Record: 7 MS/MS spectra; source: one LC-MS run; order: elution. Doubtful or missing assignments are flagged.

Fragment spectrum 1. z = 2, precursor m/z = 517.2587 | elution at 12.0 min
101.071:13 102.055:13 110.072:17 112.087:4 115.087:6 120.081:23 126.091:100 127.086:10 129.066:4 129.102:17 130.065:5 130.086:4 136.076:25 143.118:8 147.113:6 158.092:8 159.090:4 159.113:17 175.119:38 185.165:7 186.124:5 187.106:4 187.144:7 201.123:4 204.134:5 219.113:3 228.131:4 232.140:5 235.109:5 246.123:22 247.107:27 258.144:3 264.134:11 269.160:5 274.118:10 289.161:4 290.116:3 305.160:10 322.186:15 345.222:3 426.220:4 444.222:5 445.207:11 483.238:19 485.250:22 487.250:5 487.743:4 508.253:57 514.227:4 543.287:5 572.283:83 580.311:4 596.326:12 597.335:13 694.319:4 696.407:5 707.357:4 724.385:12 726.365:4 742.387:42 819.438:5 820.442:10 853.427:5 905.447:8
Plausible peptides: {"QYK[Acetyl]SYFR": "near certain, 99%"}
Calculated mass: 1032.5029 Da; Bonds covered: 6 of 6; Observed mass: 1032.503 Da; Residues the ladder does not order: none
Peaks accounted for: y1 = 175.119, y2 = 322.186, y3 = 485.250, y4 = 572.283, y5 = 742.387, y6 = 905.447, y1-NH3 = 158.092, y2-NH3 = 305.160, b2-H2O = 274.118, b3-H2O = 444.222, b3-NH3 = 445.207, b5-H2O = 694.319, a1 = 101.071, a2 = 264.134, prec-H2O 2+ = 508.253, K[Acetyl]S internal = 258.144, immonium R-NH3 = 112.087, immonium F = 120.081, immonium K(ac)-NH3 = 126.091, immonium Y = 136.076, immonium K(ac) = 143.118

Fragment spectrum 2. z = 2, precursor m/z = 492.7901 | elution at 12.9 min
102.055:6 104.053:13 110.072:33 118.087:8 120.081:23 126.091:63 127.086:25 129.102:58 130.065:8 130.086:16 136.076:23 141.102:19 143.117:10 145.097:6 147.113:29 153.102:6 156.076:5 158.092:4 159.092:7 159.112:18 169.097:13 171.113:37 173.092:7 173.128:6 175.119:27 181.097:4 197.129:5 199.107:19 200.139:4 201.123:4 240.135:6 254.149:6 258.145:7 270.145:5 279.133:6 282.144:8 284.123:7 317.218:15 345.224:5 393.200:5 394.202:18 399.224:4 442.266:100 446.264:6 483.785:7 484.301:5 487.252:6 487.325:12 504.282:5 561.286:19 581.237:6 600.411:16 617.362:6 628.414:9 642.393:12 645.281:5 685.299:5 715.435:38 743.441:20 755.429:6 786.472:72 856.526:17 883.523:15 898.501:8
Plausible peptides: {"TPADIRRR": "toss-up, 50%", "TPTTPRRR": "long shot, 30%", "anything else": "long shot, 20%"}
Observed mass: 983.566 Da
Peaks accounted for for the first candidate: y1 = 175.119, y3 = 487.325, y4 = 600.411, y5 = 715.435, y6 = 786.472, y7 = 883.523, y7 2+ = 442.266, b2 = 199.107, b3 = 270.145, y1-NH3 = 158.092, b2-H2O = 181.097, a2 = 171.113, prec-H2O 2+ = 483.785, PAD internal = 284.123

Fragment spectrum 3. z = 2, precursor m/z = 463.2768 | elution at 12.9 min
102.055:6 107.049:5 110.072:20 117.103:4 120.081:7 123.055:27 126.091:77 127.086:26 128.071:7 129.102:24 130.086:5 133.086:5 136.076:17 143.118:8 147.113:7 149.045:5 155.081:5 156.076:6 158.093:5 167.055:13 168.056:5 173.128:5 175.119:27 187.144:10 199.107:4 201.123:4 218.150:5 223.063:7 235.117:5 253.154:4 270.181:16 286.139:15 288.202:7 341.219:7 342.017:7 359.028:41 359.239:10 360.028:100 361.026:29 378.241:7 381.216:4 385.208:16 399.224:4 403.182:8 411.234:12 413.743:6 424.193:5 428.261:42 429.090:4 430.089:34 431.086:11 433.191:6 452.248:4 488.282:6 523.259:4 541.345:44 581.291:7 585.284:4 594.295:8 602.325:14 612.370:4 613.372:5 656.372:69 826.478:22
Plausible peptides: {"VK[Acetyl]DLPGVR": "very likely, 85%", "anything else": "long shot, 15%"}
Calculated mass: 924.5393 Da; Bonds covered: 5 of 7; Observed mass: 924.539 Da; Residues the ladder does not order: P5-V7
Peaks accounted for: y1 = 175.119, y4 = 428.261, y5 = 541.345, y6 = 656.372, y7 = 826.478, y7 2+ = 413.743, b2 = 270.181, b3 = 385.208, y1-NH3 = 158.093, y4-NH3 = 411.234, b2-NH3 = 253.154, K[Acetyl]DL internal = 399.224, immonium K(ac)-NH3 = 126.091, immonium K(ac) = 143.118

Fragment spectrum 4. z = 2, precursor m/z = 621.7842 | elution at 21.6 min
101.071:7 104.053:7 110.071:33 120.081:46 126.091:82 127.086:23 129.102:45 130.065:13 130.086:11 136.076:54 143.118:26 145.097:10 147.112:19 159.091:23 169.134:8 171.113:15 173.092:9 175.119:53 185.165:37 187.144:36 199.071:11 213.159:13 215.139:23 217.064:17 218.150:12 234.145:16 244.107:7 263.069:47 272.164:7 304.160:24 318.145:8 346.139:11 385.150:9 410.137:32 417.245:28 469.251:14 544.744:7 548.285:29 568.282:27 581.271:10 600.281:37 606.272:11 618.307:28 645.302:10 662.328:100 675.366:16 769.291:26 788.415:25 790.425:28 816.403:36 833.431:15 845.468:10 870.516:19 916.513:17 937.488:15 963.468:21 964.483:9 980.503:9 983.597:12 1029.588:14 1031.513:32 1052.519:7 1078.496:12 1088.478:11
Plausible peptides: unknown
Observed mass: 1241.554 Da

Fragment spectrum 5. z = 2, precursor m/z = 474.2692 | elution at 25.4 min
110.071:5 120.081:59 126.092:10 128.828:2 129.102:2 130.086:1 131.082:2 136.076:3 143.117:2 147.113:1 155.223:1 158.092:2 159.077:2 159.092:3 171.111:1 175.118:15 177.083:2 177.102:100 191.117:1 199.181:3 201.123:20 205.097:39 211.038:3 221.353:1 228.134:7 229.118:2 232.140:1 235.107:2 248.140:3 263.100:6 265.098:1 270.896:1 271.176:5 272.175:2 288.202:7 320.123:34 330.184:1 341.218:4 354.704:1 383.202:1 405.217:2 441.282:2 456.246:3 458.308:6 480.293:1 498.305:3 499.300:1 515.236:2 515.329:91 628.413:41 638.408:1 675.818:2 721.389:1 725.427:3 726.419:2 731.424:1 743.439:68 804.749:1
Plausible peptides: {"GFDIGK[Acetyl]LR": "near certain, 98%"}
Calculated mass: 946.5236 Da; Bonds covered: 6 of 7; Observed mass: 946.524 Da; Residues the ladder does not order: G1-F2
Peaks accounted for: y1 = 175.118, y2 = 288.202, y3 = 458.308, y4 = 515.329, y5 = 628.413, y6 = 743.439, b2 = 205.097, b3 = 320.123, y1-NH3 = 158.092, y2-NH3 = 271.176, y3-NH3 = 441.282, y4-NH3 = 498.305, y6-H2O = 725.427, y6-NH3 = 726.419, a2 = 177.102, IG internal = 171.111, DI-CO internal = 201.123, GK[Acetyl] internal = 228.134, DI internal = 229.118, FD-CO internal = 235.107, FD internal = 263.100, IGK[Acetyl] internal = 341.218, DIGK[Acetyl] internal = 456.246, immonium F = 120.081, immonium K(ac)-NH3 = 126.092, immonium K(ac) = 143.117

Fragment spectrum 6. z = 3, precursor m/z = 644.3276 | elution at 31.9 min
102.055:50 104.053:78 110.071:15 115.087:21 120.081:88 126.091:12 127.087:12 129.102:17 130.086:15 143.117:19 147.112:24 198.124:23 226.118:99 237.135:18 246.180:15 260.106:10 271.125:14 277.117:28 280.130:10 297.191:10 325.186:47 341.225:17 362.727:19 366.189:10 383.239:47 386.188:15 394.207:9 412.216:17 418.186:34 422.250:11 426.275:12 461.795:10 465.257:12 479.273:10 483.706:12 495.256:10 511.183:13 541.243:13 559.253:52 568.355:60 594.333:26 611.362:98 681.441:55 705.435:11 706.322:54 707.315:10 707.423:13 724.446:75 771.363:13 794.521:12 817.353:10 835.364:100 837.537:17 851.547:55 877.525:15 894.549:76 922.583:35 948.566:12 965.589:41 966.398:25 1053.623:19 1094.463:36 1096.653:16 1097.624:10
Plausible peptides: unidentified
Observed mass: 1929.961 Da

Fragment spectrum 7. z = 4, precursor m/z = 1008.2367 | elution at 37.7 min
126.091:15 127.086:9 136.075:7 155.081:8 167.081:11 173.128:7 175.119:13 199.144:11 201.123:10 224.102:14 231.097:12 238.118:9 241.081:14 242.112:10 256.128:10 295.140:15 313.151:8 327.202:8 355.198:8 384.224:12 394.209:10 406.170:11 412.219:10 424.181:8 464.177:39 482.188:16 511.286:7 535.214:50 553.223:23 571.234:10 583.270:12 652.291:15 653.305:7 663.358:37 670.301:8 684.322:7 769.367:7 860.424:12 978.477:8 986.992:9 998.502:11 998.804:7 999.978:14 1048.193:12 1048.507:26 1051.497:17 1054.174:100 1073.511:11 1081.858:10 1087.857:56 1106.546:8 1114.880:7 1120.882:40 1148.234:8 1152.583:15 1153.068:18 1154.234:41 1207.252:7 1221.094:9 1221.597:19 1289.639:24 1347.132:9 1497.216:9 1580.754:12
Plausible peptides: {"EEGPSAVVTPAGELDHHTADLLREPLEDC[Carbamidomethyl]LDK[Acetyl]GFNR": "very likely, 90%"}
Calculated mass: 4028.9174 Da; Bonds covered: 11 of 35; Observed mass: 4028.918 Da; Residues the ladder does not order: E1-A6, P10-L14, T18-D28, C29-D31, K32-N35
Peaks accounted for: y1 = 175.119, y5 = 663.358, y8 = 1051.497, y19 2+ = 1152.583, y20 2+ = 1221.094, y21 2+ = 1289.639, y22 2+ = 1347.132, y27 2+ = 1580.754, y27 3+ = 1054.174, y28 3+ = 1087.857, y29 3+ = 1120.882, b6 = 571.234, b7 = 670.301, b8 = 769.367, b2-H2O = 241.081, b5-H2O = 482.188, b6-H2O = 553.223, b7-H2O = 652.291, a2 = 231.097, GP-CO internal = 127.086, GP internal = 155.081, VT-CO internal = 173.128, VV internal = 199.144, VT internal = 201.123, GPS-H2O internal = 224.102, PSA-H2O internal = 238.118, GPS internal = 242.112, PSA internal = 256.128, GPSA internal = 313.151, PSAV internal = 355.198, PAGELD internal = 583.270, immonium K(ac)-NH3 = 126.091, y20 2+ iso1 = 1221.597

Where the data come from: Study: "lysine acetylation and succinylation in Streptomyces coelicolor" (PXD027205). The sample was obtained from Streptomyces coelicolor. The study maps lysine acetylation and succinylation in Streptomyces coelicolor and tests how deleting the sirtuin-type deacylases CobB1 and CobB2 changes them. Wild type was profiled for the acetylome, and wild type, ∆SccobB1 and ∆SccobB2 were quantified in three biological replicates after antibody enrichment of acetylated or succinylated peptides. Mycelium from TSB with 50 mM glucose was lysed in urea buffer with deacetylase inhibitors, TCA-precipitated and trypsin-digested. Acetyl- or succinyl-lysine peptides were enriched with antibody beads and run by nanoLC-MS/MS, data-dependent top 20, on a Q Exactive Orbitrap. Recorded for this sample: strain: M145; material: mycelium cells; medium: TSB with 50 mM glucose; time: log phase, 2 days. The protease here was trypsin. Instrument used: Q Exactive HF-X. Fragmentation used: HCD.